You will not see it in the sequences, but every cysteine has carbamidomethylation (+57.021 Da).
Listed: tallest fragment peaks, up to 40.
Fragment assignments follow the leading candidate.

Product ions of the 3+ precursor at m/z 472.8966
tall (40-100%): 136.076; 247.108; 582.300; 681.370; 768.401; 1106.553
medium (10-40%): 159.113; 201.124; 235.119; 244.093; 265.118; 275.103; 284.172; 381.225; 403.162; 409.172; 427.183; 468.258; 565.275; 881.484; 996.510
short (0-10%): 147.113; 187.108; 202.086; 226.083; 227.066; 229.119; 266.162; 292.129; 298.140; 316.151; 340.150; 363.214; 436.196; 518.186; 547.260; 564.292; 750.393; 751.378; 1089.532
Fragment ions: y_1 = 147.113 | y_2 = 284.172 | y_3 = 381.225 | y_4 = 468.258 | y_5 = 582.300 | y_6 = 681.370 | y_7 = 768.401 | y_8 = 881.484 | y_9 = 996.510 | y_2-H2O = 266.162 | y_3-H2O = 363.214 | y_5-H2O = 564.292 | y_5-NH3 = 565.275 | y_7-H2O = 750.393 | y_7-NH3 = 751.378 | y_10-H2O = 1106.553 | b_2-H2O = 275.103 | b_3-H2O = 403.162 | b_4-H2O = 518.186 | a_2 = 265.118 | internal-SV-CO = 159.113 | internal-SV = 187.108 | internal-LS = 201.124 | internal-DL = 229.119 | internal-PH = 235.119 | internal-QD = 244.093 | internal-YQ = 292.129 | internal-DLS-H2O = 298.140 | internal-DLS = 316.151 | internal-NSPH = 436.196 | imm(Y) = 136.076
Rank 1: EYQDLSVNSPHK (firm)
Modifications: none
Calculated mass: 1415.6681 Da
Cleavages seen: 9 of 11
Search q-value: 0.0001
Organism: Trichoplusia ni

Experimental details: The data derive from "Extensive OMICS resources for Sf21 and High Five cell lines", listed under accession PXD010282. Species listed for the study: Spodoptera frugiperda and Trichoplusia ni. The sample: strain: High Five; material: cells; extract: tryptic peptides, high pH reversed-phase prefractionated; method: MaxQuant Andromeda peak list, HCD FTMS. Proteolytic enzyme: trypsin. Processing: isotope clusters collapsed and converted to charge 1; other peaks left as measured.